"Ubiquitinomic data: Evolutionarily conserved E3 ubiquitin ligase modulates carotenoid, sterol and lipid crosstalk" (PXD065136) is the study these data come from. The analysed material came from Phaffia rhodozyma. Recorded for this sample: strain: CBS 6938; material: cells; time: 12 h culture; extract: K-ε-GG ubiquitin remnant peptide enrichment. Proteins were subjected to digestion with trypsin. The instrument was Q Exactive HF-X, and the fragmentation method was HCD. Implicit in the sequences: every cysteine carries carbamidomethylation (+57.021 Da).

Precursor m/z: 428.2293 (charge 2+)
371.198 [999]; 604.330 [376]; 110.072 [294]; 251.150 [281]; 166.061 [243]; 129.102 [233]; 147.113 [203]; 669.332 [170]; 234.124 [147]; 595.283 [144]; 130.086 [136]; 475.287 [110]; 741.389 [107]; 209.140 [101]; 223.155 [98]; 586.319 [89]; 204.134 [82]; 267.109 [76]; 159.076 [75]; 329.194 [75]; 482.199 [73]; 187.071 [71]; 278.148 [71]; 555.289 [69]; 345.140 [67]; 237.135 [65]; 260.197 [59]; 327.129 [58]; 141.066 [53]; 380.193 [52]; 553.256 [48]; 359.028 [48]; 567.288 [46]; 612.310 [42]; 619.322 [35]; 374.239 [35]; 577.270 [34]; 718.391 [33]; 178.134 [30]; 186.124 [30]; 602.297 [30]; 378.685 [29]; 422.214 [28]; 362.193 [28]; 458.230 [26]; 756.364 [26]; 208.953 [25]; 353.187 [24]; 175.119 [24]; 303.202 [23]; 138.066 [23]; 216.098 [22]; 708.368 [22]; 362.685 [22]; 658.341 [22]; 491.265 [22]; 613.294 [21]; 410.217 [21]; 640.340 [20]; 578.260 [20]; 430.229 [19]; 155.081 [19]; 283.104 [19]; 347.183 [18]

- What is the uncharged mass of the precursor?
  854.444 Da, obtained as 2 × (m/z − 1.00728).

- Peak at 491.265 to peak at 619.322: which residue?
  The residue matching the gap of 128.057 is glutamine (Q), residue mass 128.059.

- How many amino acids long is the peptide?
  Number of residues: 8.

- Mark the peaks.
  - 147.11: y1 +K
- 204.13: y2 +G
- 303.20: y3 +V
- 491.27: y5 +GM
- 619.32: y6 +Q
- 718.39: y7 +V
- 237.14: b2 +HV
- 422.21: b4 +QG
- 553.26: b5 +M
- 129.10: y1-H2O
- 130.09: y1-NH3
- 186.12: y2-H2O
- 602.30: y6-NH3
- 347.18: b3-H2O
- 209.14: a2
- 110.07: Imm-H

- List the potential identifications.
  HVQGMVGK, 0.99

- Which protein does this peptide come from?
  Tyrosine kinases (A0A0F7SIE6), residues 94 to 101.

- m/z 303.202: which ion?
  That peak, m/z 303.202, is y3: the last 3 residues (VGK), charge 1+.

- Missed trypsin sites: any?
  Count: 0.

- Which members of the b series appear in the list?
  b2, b4 and b5.